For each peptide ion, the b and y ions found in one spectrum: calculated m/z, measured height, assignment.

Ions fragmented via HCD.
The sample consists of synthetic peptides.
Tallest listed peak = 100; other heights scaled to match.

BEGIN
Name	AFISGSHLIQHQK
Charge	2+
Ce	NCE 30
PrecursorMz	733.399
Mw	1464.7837
# m/e | RelativeIntensity [%] | Ion
147.113 | 12.0 | y_1
219.113 | 89.0 | b_2
275.171 | 35.0 | y_2
332.197 | 14.0 | b_3
412.230 | 56.0 | y_3
419.229 | 9.0 | b_4
452.262 | 12.0 | y_7²⁺
524.288 | 13.0 | y_9²⁺
540.289 | 37.0 | y_4
567.804 | 77.0 | y_10²⁺
596.317 | 12.0 | b_11²⁺
624.346 | 98.0 | y_11²⁺
653.373 | 36.0 | y_5
660.346 | 31.0 | b_12²⁺
697.881 | 25.0 | y_12²⁺
700.341 | 24.0 | b_7
766.457 | 42.0 | y_6
813.425 | 41.0 | b_8
903.516 | 30.0 | y_7
926.509 | 37.0 | b_9
990.548 | 31.0 | y_8
1047.569 | 51.0 | y_9
1054.568 | 56.0 | b_10
1134.601 | 100.0 | y_10
1191.627 | 35.0 | b_11
1247.686 | 28.0 | y_11
END

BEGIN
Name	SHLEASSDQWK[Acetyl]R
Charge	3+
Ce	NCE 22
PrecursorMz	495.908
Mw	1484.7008
# m/e | RelativeIntensity [%] | Ion
175.119 | 20.0 | y_1
225.098 | 7.0 | b_2
266.156 | 10.0 | y_3²⁺
313.151 | 14.0 | b_6²⁺
330.185 | 20.0 | y_4²⁺
338.182 | 6.0 | b_3
345.224 | 41.0 | y_2
387.698 | 12.0 | y_5²⁺
414.180 | 19.0 | b_8²⁺
431.214 | 11.0 | y_6²⁺
467.225 | 10.0 | b_4
474.730 | 2.0 | y_7²⁺
531.304 | 100.0 | y_3
538.262 | 34.0 | b_5
571.249 | 2.0 | b_10²⁺
625.294 | 34.0 | b_6
656.302 | 3.0 | b_11²⁺
659.362 | 36.0 | y_4
712.326 | 12.0 | b_7
774.389 | 14.0 | y_5
827.353 | 23.0 | b_8
861.421 | 3.0 | y_6
955.412 | 18.0 | b_9
END

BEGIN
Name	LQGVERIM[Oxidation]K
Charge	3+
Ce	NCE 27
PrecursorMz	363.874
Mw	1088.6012
# m/e | RelativeIntensity [%] | Ion
147.113 | 13.6 | y_1
242.150 | 12.3 | b_2
282.170 | 2.5 | y_4²⁺
294.148 | 8.6 | y_2
299.171 | 3.7 | b_3
346.692 | 6.2 | y_5²⁺
396.226 | 7.4 | y_6²⁺
424.737 | 100.0 | y_7²⁺
472.255 | 1.2 | b_8²⁺
488.766 | 24.7 | y_8²⁺
563.333 | 7.4 | y_4
683.383 | 1.2 | b_6
692.376 | 25.9 | y_5
791.444 | 3.7 | y_6
848.466 | 8.6 | y_7
END